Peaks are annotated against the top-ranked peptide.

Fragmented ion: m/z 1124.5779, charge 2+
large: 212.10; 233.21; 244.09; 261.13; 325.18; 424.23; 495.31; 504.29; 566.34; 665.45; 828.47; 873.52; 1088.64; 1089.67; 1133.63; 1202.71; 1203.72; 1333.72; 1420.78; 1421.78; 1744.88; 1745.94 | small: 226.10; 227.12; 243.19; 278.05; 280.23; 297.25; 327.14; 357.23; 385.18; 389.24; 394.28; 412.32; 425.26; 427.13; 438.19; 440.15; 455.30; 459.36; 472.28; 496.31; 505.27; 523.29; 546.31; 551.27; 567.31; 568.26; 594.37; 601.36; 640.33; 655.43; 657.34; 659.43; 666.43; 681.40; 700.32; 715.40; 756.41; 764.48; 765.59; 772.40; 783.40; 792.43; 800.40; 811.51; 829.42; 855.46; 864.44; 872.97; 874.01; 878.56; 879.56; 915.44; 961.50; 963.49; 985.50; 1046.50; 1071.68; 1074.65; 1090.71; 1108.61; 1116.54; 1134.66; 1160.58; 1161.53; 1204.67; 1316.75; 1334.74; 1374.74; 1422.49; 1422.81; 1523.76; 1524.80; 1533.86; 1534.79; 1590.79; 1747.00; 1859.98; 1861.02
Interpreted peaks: 233.21 [a2], 261.13 [y2 or b2], 389.24 [b3], 424.23 [y3], 425.26 [y3+i], 495.31 [y4], 496.31 [y4+i], 504.29 [b4], 505.27 [b4+i], 566.34 [y5], 567.31 [y5+i], 601.36 [b5], 665.45 [y6], 666.43 [y6+i], 715.40 [b6], 764.48 [y7], 765.59 [y7+i], 800.40 [a7], 811.51 [b7-NH3], 828.47 [b7], 829.42 [b7+i], 872.97 [y16^2], 878.56 [y8], 879.56 [y8+i], 915.44 [b8], 985.50 [y18-H2O^2], 1046.50 [b9], 1071.68 [y10-NH3], 1088.64 [y10], 1089.67 [y10+i], 1160.58 [b10], 1202.71 [y11], 1203.72 [y11+i], 1316.75 [y12-NH3], 1333.72 [y12], 1334.74 [y12+i], 1420.78 [y13], 1421.78 [y13+i], 1533.86 [y14], 1534.79 [y14+i], 1744.88 [y16], 1859.98 [y17], 1861.02 [y17+i]
Possible peptides:
1. FLQDPNISMNPLNVVAAYNK: 99%
Mods: none
Chemical formula: C101H158N26O30S
Precursor error: +2.4 ppm
Bonds covered: 14 of 19
Source protein: Endonuclease GajA/Old nuclease/RecF-like AAA domain-containing protein (Nmar_1398, A9A3N2)
Protein's organism: Nitrosopumilus maritimus

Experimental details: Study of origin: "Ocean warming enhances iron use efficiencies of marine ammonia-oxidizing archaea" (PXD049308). The material is from Nitrosopumilus maritimus SCM1. The digest was prepared with trypsin. Instrument | Orbitrap Fusion. MS2 resolution: low (0.5 m/z tolerance).